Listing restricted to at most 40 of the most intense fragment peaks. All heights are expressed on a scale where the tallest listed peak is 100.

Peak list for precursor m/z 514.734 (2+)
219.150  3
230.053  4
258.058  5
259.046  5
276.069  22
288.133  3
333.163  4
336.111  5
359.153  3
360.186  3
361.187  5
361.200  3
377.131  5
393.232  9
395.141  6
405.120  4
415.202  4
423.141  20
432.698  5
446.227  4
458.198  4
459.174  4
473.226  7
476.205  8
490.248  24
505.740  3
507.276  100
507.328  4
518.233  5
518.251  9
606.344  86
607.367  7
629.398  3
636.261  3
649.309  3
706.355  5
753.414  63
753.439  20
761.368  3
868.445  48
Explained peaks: 393.23 is y3, 507.28 is y4, 606.34 is y5, 753.41 is y6, 868.45 is y7, 276.07 is b2, 423.14 is b3, 636.26 is b5, 490.25 is y4-NH3, 258.06 is b2-H2O, 395.14 is a3, 505.74 is prec-H2O 2+, 333.16 is NFA internal
Proposed peptide: C(cam)DFVNFAR
Chance of being right: 99%
Molecular formula: C45H65N13O13S
Calculated mass: 1027.4546 Da
Bonds covered: 5 of 7
Precursor neutral mass: 1027.453 Da

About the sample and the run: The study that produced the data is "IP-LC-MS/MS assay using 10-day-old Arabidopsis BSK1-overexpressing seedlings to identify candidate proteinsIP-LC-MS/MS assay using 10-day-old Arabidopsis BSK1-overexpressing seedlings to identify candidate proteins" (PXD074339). The biological source of the sample is Arabidopsis thaliana. Conditions of this sample: material: seedlings; time: 10 days; extract: anti-GFP immunoprecipitation. The protein sample was treated with trypsin for digestion. Spectra from timsTOF Pro, fragmentation method CID.